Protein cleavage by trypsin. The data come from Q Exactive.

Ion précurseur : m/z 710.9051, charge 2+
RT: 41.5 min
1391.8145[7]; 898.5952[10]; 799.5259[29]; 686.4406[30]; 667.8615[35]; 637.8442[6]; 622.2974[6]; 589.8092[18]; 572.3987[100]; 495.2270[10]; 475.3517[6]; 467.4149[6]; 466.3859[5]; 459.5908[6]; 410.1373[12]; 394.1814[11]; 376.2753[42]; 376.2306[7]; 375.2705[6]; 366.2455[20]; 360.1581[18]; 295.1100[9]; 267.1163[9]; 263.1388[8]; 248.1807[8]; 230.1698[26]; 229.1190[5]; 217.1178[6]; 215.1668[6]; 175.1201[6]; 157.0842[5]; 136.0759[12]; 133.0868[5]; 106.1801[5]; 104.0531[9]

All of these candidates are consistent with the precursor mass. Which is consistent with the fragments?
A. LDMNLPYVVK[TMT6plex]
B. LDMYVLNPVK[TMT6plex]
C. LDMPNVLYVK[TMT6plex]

B: LDMYVLNPVK[TMT6plex]. Matched b and y ions stand at 4 for A, 9 for B and 4 for C.

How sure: 0.99
Fragment annotation: [(572.3987, "y3"), (376.2753, "y1"), (686.4406, "y4"), (799.5259, "y5"), (230.1698, "whole tag"), (360.1581, "b3"), (136.0759, "Imm-Y"), (410.1373, "internal-DMY"), (394.1814, "internal-MYV"), (898.5952, "y6"), (267.1163, "internal-MY-CO"), (295.1100, "internal-MY"), (104.0531, "Imm-M"), (263.1388, "internal-YV"), (622.2974, "b5"), (475.3517, "y2"), (229.1190, "b2")]